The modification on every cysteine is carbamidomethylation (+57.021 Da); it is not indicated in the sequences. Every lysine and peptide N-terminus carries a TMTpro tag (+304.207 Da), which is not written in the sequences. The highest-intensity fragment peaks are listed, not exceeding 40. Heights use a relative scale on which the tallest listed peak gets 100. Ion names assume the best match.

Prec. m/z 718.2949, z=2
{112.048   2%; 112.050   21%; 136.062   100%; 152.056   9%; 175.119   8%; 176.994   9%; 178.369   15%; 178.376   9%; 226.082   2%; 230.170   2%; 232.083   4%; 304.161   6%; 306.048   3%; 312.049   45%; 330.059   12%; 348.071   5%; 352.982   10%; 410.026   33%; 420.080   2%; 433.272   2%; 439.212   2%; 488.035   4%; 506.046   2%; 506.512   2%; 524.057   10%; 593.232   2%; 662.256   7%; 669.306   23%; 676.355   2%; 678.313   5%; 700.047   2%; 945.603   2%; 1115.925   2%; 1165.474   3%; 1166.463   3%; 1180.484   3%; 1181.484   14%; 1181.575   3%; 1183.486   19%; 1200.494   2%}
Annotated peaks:
669.306 → p-H3PO4(2+)
175.119 → y1
662.256 → y5-H3PO4
304.161 → y2
593.232 → y4
676.355 → b3
433.272 → b1
First choice: QQDS[+79.9663]CEER
Chance of being right: 85%
Alternative assignments: anything else, probability 15%
PTMs: phosphorylation on S4 | Calculated monoisotopic mass: 1434.5771 Da | Matched intensity: 12% | Backbone bonds with an ion: 5 of 7 | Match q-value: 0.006 | Measured neutral mass: 1434.575 Da | Cleavage: one end was not made by the enzyme | Residues whose order the peaks leave open: Q2-D3, C5-E6

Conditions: Origin (species): Mus musculus. Recorded for this sample: material: pancreas tissue; extract: phosphopeptide enrichment (Fe-NTA). The peptides come from proteins digested with trypsin. Note that the data were acquired on Orbitrap Fusion Lumos with HCD fragmentation.